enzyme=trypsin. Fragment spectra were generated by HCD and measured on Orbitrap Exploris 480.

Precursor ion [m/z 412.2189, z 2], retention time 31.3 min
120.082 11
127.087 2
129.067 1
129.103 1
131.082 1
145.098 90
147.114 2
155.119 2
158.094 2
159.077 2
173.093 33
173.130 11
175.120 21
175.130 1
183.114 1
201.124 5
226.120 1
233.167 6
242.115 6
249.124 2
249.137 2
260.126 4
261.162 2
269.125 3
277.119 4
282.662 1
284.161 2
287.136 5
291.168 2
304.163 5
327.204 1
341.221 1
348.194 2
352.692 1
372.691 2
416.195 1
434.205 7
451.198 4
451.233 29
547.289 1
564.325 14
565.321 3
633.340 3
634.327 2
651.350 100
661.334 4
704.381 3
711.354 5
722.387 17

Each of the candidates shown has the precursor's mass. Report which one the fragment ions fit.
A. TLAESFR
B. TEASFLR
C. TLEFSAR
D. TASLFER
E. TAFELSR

Candidate D, TASLFER. Matched b and y ions by option: 2 for A, 2 for B, 2 for C, 8 for D and 4 for E.

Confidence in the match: 99%
Assigned peaks:
| m/z | ion |
|---|---|
| 651.350 | y5+ |
| 145.098 | a2+ |
| 173.093 | b2+ |
| 451.233 | y3+ |
| 175.120 | y1+ |
| 722.387 | y6+ |
| 173.130 | int. SL-CO |
| 120.082 | Imm-F |
| 434.205 | y3-NH3+ |
| 242.115 | b3-H2O+ |
| 233.167 | int. LF-CO |
| 201.124 | int. SL |
| 304.163 | y2+ |
| 287.136 | y2-NH3+ |
| 260.126 | b3+ |
| 277.119 | int. FE |
| 633.340 | y5-H2O+ |
| 704.381 | y6-H2O+ |
| 158.094 | y1-NH3+ |
| 261.162 | int. LF |
| 634.327 | y5-NH3+ |
| 249.124 | int. FE-CO |
| 348.194 | int. SLF |
| 159.077 | int. AS |
| 352.692 | y6-H2O++ |
| 282.662 | y4++ |
| 183.114 | int. SL-H2O |
| 131.082 | int. AS-CO |
| 547.289 | y4-NH3+ |